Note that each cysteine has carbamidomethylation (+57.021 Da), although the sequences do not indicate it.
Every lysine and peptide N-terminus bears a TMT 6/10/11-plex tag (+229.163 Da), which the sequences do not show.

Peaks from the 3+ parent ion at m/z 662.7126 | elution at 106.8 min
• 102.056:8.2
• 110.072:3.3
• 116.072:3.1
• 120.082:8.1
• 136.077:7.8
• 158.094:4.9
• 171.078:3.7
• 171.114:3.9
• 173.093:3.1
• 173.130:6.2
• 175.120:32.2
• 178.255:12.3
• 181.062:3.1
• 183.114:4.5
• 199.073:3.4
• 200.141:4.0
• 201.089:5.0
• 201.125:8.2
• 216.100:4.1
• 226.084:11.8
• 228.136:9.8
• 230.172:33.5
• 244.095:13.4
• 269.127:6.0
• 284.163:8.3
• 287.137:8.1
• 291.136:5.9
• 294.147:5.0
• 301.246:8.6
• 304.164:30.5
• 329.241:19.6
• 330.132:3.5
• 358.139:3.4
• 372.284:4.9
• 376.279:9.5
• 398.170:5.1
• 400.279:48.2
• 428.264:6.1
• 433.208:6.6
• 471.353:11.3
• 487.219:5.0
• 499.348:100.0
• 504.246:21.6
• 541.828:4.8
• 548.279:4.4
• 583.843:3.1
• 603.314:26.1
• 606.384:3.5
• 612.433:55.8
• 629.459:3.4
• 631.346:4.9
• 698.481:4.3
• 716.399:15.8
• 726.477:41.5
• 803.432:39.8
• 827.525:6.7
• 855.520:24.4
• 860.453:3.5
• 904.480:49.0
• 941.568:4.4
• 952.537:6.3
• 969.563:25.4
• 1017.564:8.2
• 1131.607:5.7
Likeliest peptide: VAVLNENLTSLVAEER 0.99
Mods: only the fixed ones
Error: +8.2 ppm
Explained intensity: 86%
Backbone bonds with an ion: 15 of 15
Ion assignments: 102.056 E immonium, 158.094 y1-NH3, 171.114 internal AV, 173.093 internal AE-CO, 173.130 internal SL-CO, 175.120 y1, 183.114 internal SL-H2O, 200.141 internal LN-CO, 201.089 internal AE, 201.125 internal SL, 216.100 internal NE-CO, 226.084 internal NE-H2O, 228.136 internal LN, 230.172 intact tag, 244.095 internal NE, 287.137 y2-NH3, 301.246 a1, 304.164 y2, 329.241 b1, 330.132 internal AEE, 358.139 internal NEN, 372.284 a2, 400.279 b2, 433.208 y3, 471.353 a3, 487.219 y4-NH3, 499.348 b3, 504.246 y4, 603.314 y5, 612.433 b4, 698.481 a5, 716.399 y6, 726.477 b5, 803.432 y7, 827.525 a6, 855.520 b6, 904.480 y8, 941.568 a7, 952.537 b7-NH3, 969.563 b7, 1017.564 y9, 1131.607 y10

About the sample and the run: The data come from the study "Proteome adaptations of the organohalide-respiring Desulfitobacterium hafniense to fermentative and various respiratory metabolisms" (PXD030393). Sample: Desulfitobacterium hafniense DCB-2. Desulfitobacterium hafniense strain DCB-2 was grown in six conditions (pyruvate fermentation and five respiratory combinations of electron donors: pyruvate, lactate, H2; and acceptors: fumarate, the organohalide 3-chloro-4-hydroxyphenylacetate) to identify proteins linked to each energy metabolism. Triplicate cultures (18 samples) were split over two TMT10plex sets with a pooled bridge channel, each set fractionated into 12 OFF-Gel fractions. Cell pellets sonicated, SDS-solubilised, FASP digestion with Lys-C/trypsin, TMT10plex labelling, pooled, OFF-Gel fractionation into 12 fractions; nano RP C18 LC on Orbitrap Fusion Lumos, top-speed DDA with HCD. Experimental condition: strain: DCB-2; material: cells; extract: OFF-Gel peptide fraction; fraction: 01. Peptides were produced with trypsin as the protease. MS2 spectra: HCD, acquired on Orbitrap Fusion Lumos.